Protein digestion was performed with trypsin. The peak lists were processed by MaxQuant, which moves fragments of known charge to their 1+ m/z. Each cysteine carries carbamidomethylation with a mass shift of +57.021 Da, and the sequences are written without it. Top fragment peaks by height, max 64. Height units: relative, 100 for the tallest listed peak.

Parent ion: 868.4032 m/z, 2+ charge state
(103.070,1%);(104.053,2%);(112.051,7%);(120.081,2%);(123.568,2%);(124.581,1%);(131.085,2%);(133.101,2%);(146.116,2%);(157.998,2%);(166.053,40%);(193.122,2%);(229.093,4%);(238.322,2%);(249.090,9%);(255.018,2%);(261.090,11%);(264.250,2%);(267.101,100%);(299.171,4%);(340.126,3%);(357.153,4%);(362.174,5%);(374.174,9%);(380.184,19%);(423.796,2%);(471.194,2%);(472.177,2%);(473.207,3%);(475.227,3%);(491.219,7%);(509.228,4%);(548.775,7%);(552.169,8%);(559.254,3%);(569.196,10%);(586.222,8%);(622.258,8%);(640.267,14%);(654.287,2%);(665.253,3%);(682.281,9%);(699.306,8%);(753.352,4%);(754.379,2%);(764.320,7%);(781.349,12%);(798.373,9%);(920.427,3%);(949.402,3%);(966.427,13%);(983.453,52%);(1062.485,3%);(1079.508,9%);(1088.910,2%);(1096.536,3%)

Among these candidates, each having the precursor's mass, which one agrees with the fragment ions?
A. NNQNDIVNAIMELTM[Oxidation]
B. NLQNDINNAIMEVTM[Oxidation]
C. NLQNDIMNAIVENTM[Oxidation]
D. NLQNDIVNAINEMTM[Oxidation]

Select A (NNQNDIVNAIMELTM[Oxidation]).

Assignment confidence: very strong, 99%
Fragment ions: 166.053 y1; 267.101 y2; 380.184 y3; 509.228 y4; 640.267 y5; 753.352 y6; 229.093 b2; 357.153 b3; 471.194 b4; 586.222 b5; 699.306 b6; 798.373 b7; 983.453 b9; 1096.536 b10; 249.090 y2-H2O; 362.174 y3-H2O; 491.219 y4-H2O; 622.258 y5-H2O; 920.427 y8-H2O; 340.126 b3-NH3; 569.196 b5-NH3; 682.281 b6-NH3; 781.349 b7-NH3; 966.427 b9-NH3; 1079.508 b10-NH3; 261.090 internal-ME; 299.171 internal-NAI; 374.174 internal-IME; 472.177 internal-NQND; 104.053 imm M